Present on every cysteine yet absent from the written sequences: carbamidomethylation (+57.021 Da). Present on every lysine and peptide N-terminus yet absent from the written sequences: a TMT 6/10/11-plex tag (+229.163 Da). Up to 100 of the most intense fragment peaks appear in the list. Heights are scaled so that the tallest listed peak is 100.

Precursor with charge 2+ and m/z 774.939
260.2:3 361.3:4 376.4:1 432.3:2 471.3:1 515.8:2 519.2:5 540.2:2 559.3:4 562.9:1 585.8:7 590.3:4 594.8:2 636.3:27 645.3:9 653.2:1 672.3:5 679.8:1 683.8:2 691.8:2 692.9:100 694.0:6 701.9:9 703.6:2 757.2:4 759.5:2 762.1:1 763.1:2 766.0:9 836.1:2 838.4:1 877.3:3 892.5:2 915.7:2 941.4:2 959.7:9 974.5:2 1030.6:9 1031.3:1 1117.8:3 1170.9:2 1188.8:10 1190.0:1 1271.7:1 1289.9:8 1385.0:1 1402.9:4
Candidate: ESLISSIASATLQ (secure)
Molecular formula: C64[13C]4H118N15[15N]O24 | Monoisotopic mass: 1547.8609 Da | Cleavages seen: 8 of 12 | Organism: Paratrimastix pyriformis | Observed mass: 1547.863 Da | Specificity: one end was not made by the enzyme | Order taken from the database: E1-L3, S5-I7
Identified fragments: 260.2 = y2+; 361.3 = y3+; 432.3 = y4+; 519.2 = y5+; 559.3 = b3+; 590.3 = y6+; 672.3 = b4+; 766.0 = prec-H2O++; 877.3 = y9+; 959.7 = b7+; 1030.6 = b8+; 1117.8 = b9+; 1188.8 = b10+; 1190.0 = b10+ iso1; 1289.9 = b11+; 1402.9 = b12+

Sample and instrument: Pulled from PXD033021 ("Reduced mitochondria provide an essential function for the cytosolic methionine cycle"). The sample under study is from Paratrimastix pyriformis. Sample conditions: material: cells; tmt channels: differential centrifugation subcellular fractions (LOPIT). Digestion protease: trypsin. Instrument and fragmentation method: Orbitrap Fusion, CID. Fragment tolerance: 0.5 m/z.